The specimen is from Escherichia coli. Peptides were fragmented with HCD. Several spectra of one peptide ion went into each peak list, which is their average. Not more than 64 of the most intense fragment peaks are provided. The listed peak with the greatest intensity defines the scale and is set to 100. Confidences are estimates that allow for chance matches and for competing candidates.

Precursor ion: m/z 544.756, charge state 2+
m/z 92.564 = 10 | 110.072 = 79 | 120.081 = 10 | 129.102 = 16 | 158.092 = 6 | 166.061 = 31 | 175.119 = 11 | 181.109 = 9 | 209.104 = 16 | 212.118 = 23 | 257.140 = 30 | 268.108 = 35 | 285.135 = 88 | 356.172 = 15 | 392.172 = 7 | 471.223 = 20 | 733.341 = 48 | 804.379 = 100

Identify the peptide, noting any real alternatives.
FHAGANVGCGR
Assignment confidence: almost certain

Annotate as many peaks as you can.
| m/z | ion |
|---|---|
| 175.12 | y(1) |
| 392.17 | y(4) |
| 733.34 | y(8) |
| 804.38 | y(9) |
| 471.22 | y(10)++ |
| 285.14 | b(2) |
| 356.17 | b(3) |
| 158.09 | y(1)-NH3 |
| 257.14 | a(2) |
| 181.11 | int(HA-CO) |
| 209.10 | int(HA) |
| 110.07 | Imm-H |
| 120.08 | Imm-F |